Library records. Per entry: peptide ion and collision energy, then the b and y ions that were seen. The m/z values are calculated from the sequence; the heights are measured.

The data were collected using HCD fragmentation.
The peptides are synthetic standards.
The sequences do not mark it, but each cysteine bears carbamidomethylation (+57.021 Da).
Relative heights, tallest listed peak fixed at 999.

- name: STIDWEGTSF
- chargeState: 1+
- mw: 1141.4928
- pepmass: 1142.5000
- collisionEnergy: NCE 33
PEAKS
166.086 , 37 y1
189.087 , 488 b2
253.118 , 244 y2
302.171 , 76 b3
354.166 , 41 y3
411.187 , 58 y4
417.198 , 999 b4
540.230 , 154 y5
603.277 , 383 b5
726.309 , 84 y6
732.320 , 336 b6
789.341 , 120 b7
890.389 , 58 b8
977.421 , 34 b9

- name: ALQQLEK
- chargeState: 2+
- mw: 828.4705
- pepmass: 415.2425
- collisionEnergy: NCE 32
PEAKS
147.113 , 851 y1
185.128 , 774 b2
276.155 , 677 y2
313.187 , 134 b3
379.724 , 148 y6^2+
389.239 , 798 y3
441.246 , 37 b4
517.298 , 513 y4
645.357 , 999 y5
758.441 , 209 y6

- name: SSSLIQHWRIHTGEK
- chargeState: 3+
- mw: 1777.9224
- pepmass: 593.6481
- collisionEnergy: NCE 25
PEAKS
147.113 , 365 y1
175.071 , 285 b2
262.103 , 70 b3
375.187 , 78 b4
420.738 , 59 y7^2+
434.225 , 59 y4
488.271 , 52 b5
513.778 , 117 y8^2+
548.288 , 31 b9^2+
571.283 , 35 y5
582.307 , 333 y9^2+
646.336 , 453 y10^2+
702.878 , 601 y11^2+
759.420 , 307 y12^2+
802.936 , 999 y13^2+
816.916 , 144 b14^2+
846.452 , 148 y14^2+
1026.548 , 23 y8

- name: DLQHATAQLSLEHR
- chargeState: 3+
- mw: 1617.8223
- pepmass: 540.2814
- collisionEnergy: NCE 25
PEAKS
156.593 , 47 y2^2+
175.119 , 95 y1
221.114 , 22 y3^2+
229.118 , 127 b2
277.656 , 84 y4^2+
312.178 , 187 y2
321.172 , 271 y5^2+
333.664 , 14 b6^2+
357.177 , 42 b3
369.182 , 73 b7^2+
433.212 , 431 b8^2+
441.220 , 343 y3
441.743 , 77 y7^2+
477.262 , 35 y8^2+
489.754 , 208 b9^2+
494.236 , 61 b4
527.786 , 85 y9^2+
533.270 , 171 b10^2+
554.305 , 454 y4
563.304 , 191 y10^2+
565.273 , 71 b5
589.812 , 16 b11^2+
631.834 , 463 y11^2+
641.337 , 999 y5
654.333 , 11 b12^2+
666.321 , 110 b6
695.863 , 115 y12^2+
722.863 , 35 b13^2+
737.358 , 180 b7
754.421 , 374 y6
865.416 , 469 b8
882.479 , 25 y7
978.500 , 71 b9
1054.564 , 16 y9
1065.532 , 33 b10

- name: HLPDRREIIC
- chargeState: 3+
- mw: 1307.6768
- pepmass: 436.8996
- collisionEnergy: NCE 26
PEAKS
179.048 , 279 y1
251.150 , 346 b2
423.734 , 664 y6^2+
463.230 , 109 b4
509.283 , 100 b8^2+
529.774 , 999 y8^2+
565.825 , 125 b9^2+
586.316 , 733 y9^2+

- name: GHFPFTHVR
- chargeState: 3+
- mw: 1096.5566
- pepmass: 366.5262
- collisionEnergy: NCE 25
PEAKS
175.119 , 134 y1
195.088 , 850 b2
206.127 , 223 y3^2+
256.651 , 88 y4^2+
274.187 , 306 y2
330.185 , 87 y5^2+
342.156 , 370 b3
344.166 , 19 b6^2+
378.711 , 999 y6^2+
411.246 , 505 y3
412.696 , 23 b7^2+
439.209 , 117 b4
452.245 , 424 y7^2+
512.294 , 539 y4
586.277 , 113 b5
659.362 , 478 y5
687.325 , 26 b6
756.415 , 144 y6

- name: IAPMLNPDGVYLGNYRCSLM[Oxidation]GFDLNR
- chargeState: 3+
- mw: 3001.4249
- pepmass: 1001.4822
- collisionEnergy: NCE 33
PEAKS
175.119 , 213 y1
185.128 , 133 b2
282.181 , 206 b3
289.162 , 39 y2
402.246 , 765 y3
413.222 , 253 b4
517.273 , 54 y4
526.306 , 86 b5
640.349 , 71 b6
721.363 , 76 y6
774.358 , 35 y12^2+
831.380 , 21 y13^2+
859.891 , 155 y14^2+
868.398 , 22 y7
916.433 , 113 y15^2+
997.964 , 226 y16^2+
1047.498 , 47 y17^2+
1068.024 , 70 b19^2+
1068.514 , 73 y9
1076.009 , 586 y18^2+
1133.523 , 136 y19^2+
1141.542 , 140 b20^2+
1182.049 , 999 y20^2+
1228.545 , 35 y10
1239.070 , 306 y21^2+
1295.613 , 208 y22^2+
1301.100 , 21 b23^2+
1361.133 , 102 y23^2+
1409.659 , 69 y24^2+

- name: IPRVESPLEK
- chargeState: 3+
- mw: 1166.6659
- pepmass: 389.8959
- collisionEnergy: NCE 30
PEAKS
147.113 , 103 y1
211.144 , 25 b2
243.650 , 34 y4^2+
276.155 , 31 y2
367.245 , 29 b3
479.272 , 30 y8^2+
486.292 , 39 y4
527.798 , 999 y9^2+
573.324 , 23 y5
682.388 , 19 b6
779.441 , 60 b7

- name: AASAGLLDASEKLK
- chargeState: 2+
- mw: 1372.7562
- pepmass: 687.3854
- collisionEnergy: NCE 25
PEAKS
143.081 , 142 b2
147.113 , 107 y1
230.114 , 187 b3
260.197 , 46 y2
301.151 , 48 b4
358.172 , 129 b5
388.292 , 103 y3
471.256 , 245 b6
517.334 , 44 y4
537.314 , 194 y10^2+
572.832 , 355 y11^2+
584.340 , 134 b7
604.366 , 128 y5
616.348 , 999 y12^2+
651.867 , 207 y13^2+
675.404 , 343 y6
699.367 , 152 b8
790.430 , 666 y7
903.515 , 876 y8
986.479 , 34 b11
1016.599 , 288 y9
1073.620 , 718 y10
1114.574 , 52 b12
1144.657 , 163 y11
1227.658 , 137 b13
1231.689 , 132 y12

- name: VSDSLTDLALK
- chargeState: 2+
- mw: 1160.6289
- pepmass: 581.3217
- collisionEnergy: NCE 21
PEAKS
147.113 , 122 y1
187.108 , 769 b2
260.197 , 101 y2
302.135 , 196 b3
331.234 , 93 y3
387.242 , 6 y7^2+
389.167 , 202 b4
430.758 , 4 y8^2+
444.318 , 75 y4
488.271 , 69 y9^2+
502.251 , 270 b5
531.787 , 125 y10^2+
559.345 , 169 y5
603.298 , 34 b6
660.393 , 874 y6
718.325 , 27 b7
773.477 , 303 y7
831.409 , 26 b8
860.509 , 370 y8
902.447 , 46 b9
975.536 , 999 y9
1015.531 , 54 b10
1062.568 , 591 y10

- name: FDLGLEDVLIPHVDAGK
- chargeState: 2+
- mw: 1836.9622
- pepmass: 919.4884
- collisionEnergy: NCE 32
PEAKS
147.113 , 14 y1
204.134 , 26 y2
263.103 , 101 b2
275.171 , 58 y3
376.187 , 34 b3
390.198 , 99 y4
433.208 , 105 b4
489.267 , 82 y5
546.292 , 47 b5
582.325 , 13 y11^2+
626.326 , 66 y6
646.846 , 6 y12^2+
675.335 , 30 b6
703.388 , 5 y13^2+
723.378 , 999 y7
731.899 , 6 y14^2+
788.441 , 21 y15^2+
790.362 , 49 b7
836.462 , 168 y8
846.436 , 3 b16^2+
889.430 , 63 b8
949.547 , 167 y9
1002.514 , 45 b9
1048.615 , 78 y10
1115.598 , 15 b10
1163.642 , 114 y11
1292.684 , 112 y12
1349.710 , 7 b12
1405.769 , 23 y13
1448.778 , 8 b13
1462.790 , 46 y14
1563.805 , 4 b14
1634.842 , 3 b15

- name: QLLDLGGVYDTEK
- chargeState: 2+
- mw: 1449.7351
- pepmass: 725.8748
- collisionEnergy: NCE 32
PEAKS
147.113 , 102 y1
242.150 , 301 b2
276.155 , 57 y2
355.234 , 124 b3
377.203 , 190 y3
470.261 , 31 b4
492.230 , 161 y4
605.304 , 20 y11^2+
655.293 , 334 y5
754.362 , 84 y6
811.383 , 219 y7
868.405 , 999 y8
981.489 , 443 y9
1096.516 , 472 y10
1209.600 , 557 y11

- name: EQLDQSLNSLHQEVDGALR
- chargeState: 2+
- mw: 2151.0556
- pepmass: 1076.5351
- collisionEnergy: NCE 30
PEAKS
175.119 , 220 y1
258.108 , 290 b2
288.203 , 83 y2
359.240 , 28 y3
371.193 , 60 b3
416.262 , 999 y4
486.219 , 62 b4
512.762 , 33 y9^2+
531.289 , 239 y5
612.820 , 7 y11^2+
614.278 , 55 b5
630.357 , 202 y6
669.842 , 40 y12^2+
701.310 , 64 b6
726.384 , 48 y13^2+
759.400 , 275 y7
769.900 , 81 y14^2+
814.394 , 33 b7
833.929 , 167 y15^2+
887.458 , 427 y8
891.442 , 123 y16^2+
928.437 , 12 b8
947.984 , 146 y17^2+
989.479 , 9 b18^2+
1012.014 , 22 y18^2+
1015.469 , 39 b9
1024.517 , 675 y9
1128.553 , 18 b10
1137.601 , 187 y10
1224.633 , 253 y11
1265.612 , 87 b11
1338.676 , 306 y12
1393.671 , 37 b12
1451.760 , 106 y13
1522.713 , 34 b13
1538.792 , 136 y14
1621.782 , 19 b14
1666.851 , 31 y15
1736.809 , 40 b15
1781.878 , 29 y16